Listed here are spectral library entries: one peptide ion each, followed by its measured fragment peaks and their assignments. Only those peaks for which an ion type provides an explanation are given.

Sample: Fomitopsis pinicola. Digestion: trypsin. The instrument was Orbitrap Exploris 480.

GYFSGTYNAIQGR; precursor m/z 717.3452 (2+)
120.081; 100.0 "immonium F" | 136.076; 55.6 "immonium Y" | 175.119; 31.8 "y1+" | 193.098; 47.1 "a2+" | 221.092; 34.3 "b2+" | 360.197; 21.9 "y3+" | 473.284; 19.9 "y4+" | 979.501; 33.6 "y9+"
1066.537; 32.4 "y10+"
Assignment confidence: firm

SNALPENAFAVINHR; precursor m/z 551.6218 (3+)
120.081; 77.2 "immonium F" | 175.120; 25.4 "y1+" | 202.082; 100.0 "b2+" | 227.104; 33.6 "PE internal" | 273.118; 65.6 "b3+" | 341.145; 19.6 "PEN internal" | 539.307; 18.4 "y4+" | 634.332; 45.1 "y11++"
638.368; 21.3 "y5+" | 709.415; 65.2 "y6+" | 856.478; 34.9 "y7+" | 927.521; 13.2 "y8+" | 1041.564; 33.7 "y9+"
Assignment confidence: firm

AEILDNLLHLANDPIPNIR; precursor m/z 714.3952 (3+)
173.092; 46.4 "a2+" | 175.119; 8.5 "y1+" | 183.151; 10.3 "PI-CO internal" | 201.087; 76.3 "b2+" | 211.144; 6.9 "PI internal" | 251.150; 16.3 "LH internal" | 314.172; 26.5 "b3+" | 456.247; 11.7 "ILDN internal"
499.299; 54.3 "y4+" | 630.348; 13.3 "y11++" | 709.433; 100.0 "y6+" | 914.506; 10.3 "y16++" | 938.502; 17.9 "y8+" | 1009.547; 36.6 "y9+" | 1122.616; 19.1 "y10+" | 1259.690; 27.1 "y11+"
Assignment confidence: firm